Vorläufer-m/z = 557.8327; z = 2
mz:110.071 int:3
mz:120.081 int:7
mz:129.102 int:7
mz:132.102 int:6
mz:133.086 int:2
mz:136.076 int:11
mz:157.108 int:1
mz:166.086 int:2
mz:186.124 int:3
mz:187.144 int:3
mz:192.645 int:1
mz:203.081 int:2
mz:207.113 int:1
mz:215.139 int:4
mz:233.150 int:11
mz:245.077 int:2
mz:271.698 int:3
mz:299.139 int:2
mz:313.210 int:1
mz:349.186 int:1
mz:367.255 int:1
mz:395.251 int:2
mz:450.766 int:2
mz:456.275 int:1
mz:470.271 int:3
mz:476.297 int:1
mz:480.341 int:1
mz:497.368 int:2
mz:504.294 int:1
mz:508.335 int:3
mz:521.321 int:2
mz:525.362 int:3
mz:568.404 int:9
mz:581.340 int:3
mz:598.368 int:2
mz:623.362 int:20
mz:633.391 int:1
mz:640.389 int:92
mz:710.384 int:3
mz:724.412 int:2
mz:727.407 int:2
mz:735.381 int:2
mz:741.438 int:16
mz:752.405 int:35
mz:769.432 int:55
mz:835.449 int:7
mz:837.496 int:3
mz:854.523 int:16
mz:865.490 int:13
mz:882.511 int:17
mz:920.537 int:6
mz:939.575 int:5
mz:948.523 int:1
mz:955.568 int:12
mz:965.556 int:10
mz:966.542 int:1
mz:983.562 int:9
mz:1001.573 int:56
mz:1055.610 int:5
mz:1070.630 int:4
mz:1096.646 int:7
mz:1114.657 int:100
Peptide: RRVLDELTL 90% or RRVLDEITL 5%
The sequence fits with Ile and with Leu.
Modified residues: none; Share of listed intensity explained: 71%; Cleavages seen: 6 of 8; Measured neutral mass: 1113.651 Da; Order taken from the database: V3-L4
Marked peaks under the best match:
mz:110.071 int:3 "unassigned"
mz:120.081 int:7 "unassigned"
mz:129.102 int:7 "unassigned"
mz:132.102 int:6 "y1"
mz:133.086 int:2 "unassigned"
mz:136.076 int:11 "unassigned"
mz:157.108 int:1 "unassigned"
mz:166.086 int:2 "unassigned"
mz:186.124 int:3 "unassigned"
mz:187.144 int:3 "unassigned"
mz:192.645 int:1 "unassigned"
mz:203.081 int:2 "unassigned"
mz:207.113 int:1 "unassigned"
mz:215.139 int:4 "y2-H2O"
mz:233.150 int:11 "y2"
mz:245.077 int:2 "int. DE"
mz:271.698 int:3 "unassigned"
mz:299.139 int:2 "unassigned"
mz:313.210 int:1 "b2"
mz:349.186 int:1 "unassigned"
mz:367.255 int:1 "unassigned"
mz:395.251 int:2 "b3-NH3"
mz:450.766 int:2 "unassigned"
mz:456.275 int:1 "unassigned"
mz:470.271 int:3 "unassigned"
mz:476.297 int:1 "unassigned"
mz:480.341 int:1 "unassigned"
mz:497.368 int:2 "a4"
mz:504.294 int:1 "unassigned"
mz:508.335 int:3 "b4-NH3"
mz:521.321 int:2 "unassigned"
mz:525.362 int:3 "b4"
mz:568.404 int:9 "unassigned"
mz:581.340 int:3 "unassigned"
mz:598.368 int:2 "unassigned"
mz:623.362 int:20 "b5-NH3"
mz:633.391 int:1 "unassigned"
mz:640.389 int:92 "b5"
mz:710.384 int:3 "unassigned"
mz:724.412 int:2 "unassigned"
mz:727.407 int:2 "unassigned"
mz:735.381 int:2 "unassigned"
mz:741.438 int:16 "a6"
mz:752.405 int:35 "b6-NH3"
mz:769.432 int:55 "b6"
mz:835.449 int:7 "unassigned"
mz:837.496 int:3 "unassigned"
mz:854.523 int:16 "a7"
mz:865.490 int:13 "b7-NH3"
mz:882.511 int:17 "b7"
mz:920.537 int:6 "unassigned"
mz:939.575 int:5 "unassigned"
mz:948.523 int:1 "unassigned"
mz:955.568 int:12 "a8"
mz:965.556 int:10 "b8-H2O"
mz:966.542 int:1 "b8-NH3"
mz:983.562 int:9 "b8"
mz:1001.573 int:56 "unassigned"
mz:1055.610 int:5 "unassigned"
mz:1070.630 int:4 "unassigned"
mz:1096.646 int:7 "unassigned"
mz:1114.657 int:100 "p"

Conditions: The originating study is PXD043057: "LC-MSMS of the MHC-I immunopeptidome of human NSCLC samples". The sample was taken from Homo sapiens. Sample details: material: lung tumor tissue; clinical group: non-small cell lung carcinoma; extract: MHC class I immunoprecipitation (W6/32), eluted peptides. The analysis was done without digesting the sample with a protease. Spectra from orbitrap.